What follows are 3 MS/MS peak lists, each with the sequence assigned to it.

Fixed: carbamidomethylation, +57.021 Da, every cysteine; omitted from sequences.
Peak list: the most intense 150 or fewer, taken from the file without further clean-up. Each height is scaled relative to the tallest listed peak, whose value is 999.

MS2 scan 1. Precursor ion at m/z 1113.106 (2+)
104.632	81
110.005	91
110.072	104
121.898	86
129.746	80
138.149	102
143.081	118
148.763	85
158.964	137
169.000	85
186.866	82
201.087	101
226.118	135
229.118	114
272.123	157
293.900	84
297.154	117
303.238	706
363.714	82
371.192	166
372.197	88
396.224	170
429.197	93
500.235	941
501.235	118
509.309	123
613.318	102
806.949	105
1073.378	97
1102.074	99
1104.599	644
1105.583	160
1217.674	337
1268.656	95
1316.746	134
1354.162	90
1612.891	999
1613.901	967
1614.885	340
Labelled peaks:
1104.60: y10
1217.67: y11 +L
1316.75: y12 +V
1612.89: y15 +PQA
806.95: y15++
143.08: b2 +AA
272.12: b3 +E
371.19: b4 +V
500.24: b5 +E
613.32: b6 +I
201.09: internal-AE
226.12: internal-PQ
229.12: internal-EV
297.15: internal-PQA
396.22: internal-PQAV
429.20: internal-AEVE
509.31: internal-PQAVL
372.20: b4 isotope
501.24: b5 isotope
1613.90: y15 isotope
Possible identities:
* AAEVEIPQAVLPDTVFEAVVK [0.90]
Modified residues: none
Calculated mass: 2224.1991 Da
Bond coverage: 8 of 20
From protein: Cytochrome f (petA, P26287)
Location: 75-95
Neutral mass: 2224.197 Da
Order taken from the database: P7-A9, P12-K21

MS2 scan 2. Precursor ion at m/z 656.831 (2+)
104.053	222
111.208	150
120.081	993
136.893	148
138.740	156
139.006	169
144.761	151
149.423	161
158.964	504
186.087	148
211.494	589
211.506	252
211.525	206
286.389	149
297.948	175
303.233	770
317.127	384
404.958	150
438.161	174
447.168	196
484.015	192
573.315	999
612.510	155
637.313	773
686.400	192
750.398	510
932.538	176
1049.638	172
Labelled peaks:
637.31: y5
750.40: y6 +L
186.09: b2 +QG
317.13: b3 +M
573.32: y5-CH4SO
686.40: y6-CH4SO
932.54: y8-CH4SO
447.17: b4-NH3
104.05: imm(M)
120.08: imm(F)
Possible identities:
* QGMFVLPFM[Oxidation]AR [0.90]
Modified residues: oxidation on M9
Calculated mass: 1311.6468 Da
Bond coverage: 4 of 10
From protein: Photosystem II CP47 reaction center protein (psbB, P05429)
Location: 58-68
Neutral mass: 1311.647 Da
Order taken from the database: Q1-G2, F4-V5, P7-R11

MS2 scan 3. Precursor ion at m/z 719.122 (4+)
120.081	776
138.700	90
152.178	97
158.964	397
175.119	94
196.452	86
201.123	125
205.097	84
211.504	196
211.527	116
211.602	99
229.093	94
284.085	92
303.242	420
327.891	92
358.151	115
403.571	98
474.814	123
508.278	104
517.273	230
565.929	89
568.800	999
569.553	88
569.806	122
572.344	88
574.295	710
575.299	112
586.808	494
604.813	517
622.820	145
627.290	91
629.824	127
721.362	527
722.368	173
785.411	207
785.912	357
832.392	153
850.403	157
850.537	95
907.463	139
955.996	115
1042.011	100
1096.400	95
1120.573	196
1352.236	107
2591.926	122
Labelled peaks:
175.12: y1 +R
517.27: y5
574.30: y6 +G
721.36: y7 +F
907.46: y9 +SV
1120.57: y12 +GGV
785.41: y16++
956.00: y19++ +NNI
201.12: b2 +TV
850.40: b7
832.39: b7-H2O
120.08: imm(F)
575.30: y6 isotope
722.37: y7 isotope
785.91: y16++ isotope
Possible identities:
* TVIM[Oxidation]M[Oxidation]ELINNIAIQHGGVSVFGGVGER [0.90]
Modified residues: oxidation on M4 and oxidation on M5
Calculated mass: 2872.4575 Da
Bond coverage: 10 of 26
From protein: ATP synthase subunit beta (atpD, P26527)
Location: 169-195
Neutral mass: 2872.459 Da
Order taken from the database: T1-V2, I3-L7, N9-I11, A12-H15, G16-V18, S19-V20, G23-E26

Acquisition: The analysed material came from Synechocystis sp. PCC 6803. Conditions of this sample: strain: FLAG-ChlG/ΔchlG/ΔhliC; genotype: FLAG-tagged ChlG, chlG deletion, hliC knockout; material: thylakoid membranes; treatment: high light (300 µmol photons m-2 s-1); time: 2 h high light; medium: BG11; extract: anti-FLAG pulldown of FLAG-ChlG complexes. The digesting enzyme was trypsin. Note that the instrument was Q Exactive HF.